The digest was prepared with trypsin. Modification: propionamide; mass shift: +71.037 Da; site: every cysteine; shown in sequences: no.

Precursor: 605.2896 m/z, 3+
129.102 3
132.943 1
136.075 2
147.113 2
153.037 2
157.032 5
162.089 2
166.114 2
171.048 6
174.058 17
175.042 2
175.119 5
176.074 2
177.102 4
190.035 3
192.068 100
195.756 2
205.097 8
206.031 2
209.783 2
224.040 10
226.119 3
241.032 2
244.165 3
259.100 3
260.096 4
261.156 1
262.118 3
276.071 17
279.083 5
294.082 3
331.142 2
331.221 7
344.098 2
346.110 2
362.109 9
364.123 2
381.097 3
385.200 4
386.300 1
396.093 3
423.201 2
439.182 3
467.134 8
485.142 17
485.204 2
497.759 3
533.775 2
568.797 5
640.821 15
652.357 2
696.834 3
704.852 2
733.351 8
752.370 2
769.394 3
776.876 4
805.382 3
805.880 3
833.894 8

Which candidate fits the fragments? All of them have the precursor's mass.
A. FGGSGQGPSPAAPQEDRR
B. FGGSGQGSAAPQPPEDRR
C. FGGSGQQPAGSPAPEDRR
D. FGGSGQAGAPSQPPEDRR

Select B (FGGSGQGSAAPQPPEDRR).

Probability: 99%
Peak annotations: 175.119 y1 | 331.221 y2 | 166.114 y2²⁺ | 769.394 y6 | 385.200 y6²⁺ | 497.759 y8²⁺ | 568.797 y10²⁺ | 640.821 y12²⁺ | 704.852 y13²⁺ | 733.351 y14²⁺ | 776.876 y15²⁺ | 805.382 y16²⁺ | 833.894 y17²⁺ | 205.097 b2 | 262.118 b3 | 752.370 y6-NH3 | 331.142 b4-H2O | 177.102 a2 | 439.182 PPED internal | 805.880 y16²⁺ M+1